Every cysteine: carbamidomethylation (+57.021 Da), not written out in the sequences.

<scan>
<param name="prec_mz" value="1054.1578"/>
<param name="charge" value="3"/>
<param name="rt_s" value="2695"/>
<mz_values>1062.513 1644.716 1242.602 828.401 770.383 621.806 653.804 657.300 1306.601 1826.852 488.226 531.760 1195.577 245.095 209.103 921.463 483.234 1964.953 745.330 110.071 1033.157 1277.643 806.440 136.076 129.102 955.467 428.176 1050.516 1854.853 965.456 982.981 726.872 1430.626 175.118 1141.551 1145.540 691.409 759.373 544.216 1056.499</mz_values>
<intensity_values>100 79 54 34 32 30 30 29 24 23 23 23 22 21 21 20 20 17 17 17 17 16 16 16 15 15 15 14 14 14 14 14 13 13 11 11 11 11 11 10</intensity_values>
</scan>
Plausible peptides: {"ACDEIRPIWCEVDPLPM[+15.9949]PHGSAYFQR": "fairly high, 90%"}
Modifications: oxidation on M17
Chemical formula: C139H206N38O41S3
Theoretical neutral mass: 3159.4365 Da
Share of listed intensity explained: 63%
Bond coverage: 10 of 25
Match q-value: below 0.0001
Observed mass: 3159.452 Da
Peak assignments: imm. H at 110.071 | imm. Y at 136.076 | y1 at 175.118 | internal-PM[+15.9949] at 245.095 | y8²⁺ at 483.234 | y9²⁺ at 531.760 | y11-CH4SO²⁺ at 621.806 | y11²⁺ at 653.804 | b6 at 745.330 | y7 at 828.401 | b8 at 955.467 | y8 at 965.456 | y9 at 1062.513 | b9 at 1141.551 | y11-CH4SO at 1242.602 | y11 at 1306.601 | b11 at 1430.626 | b13 at 1644.716 | a15 at 1826.852 | b15 at 1854.853

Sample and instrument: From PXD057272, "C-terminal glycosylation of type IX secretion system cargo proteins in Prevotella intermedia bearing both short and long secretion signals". The sample is from Prevotella intermedia ATCC 25611 = DSM 20706. The digest was prepared with trypsin. The data come from Orbitrap Fusion Lumos.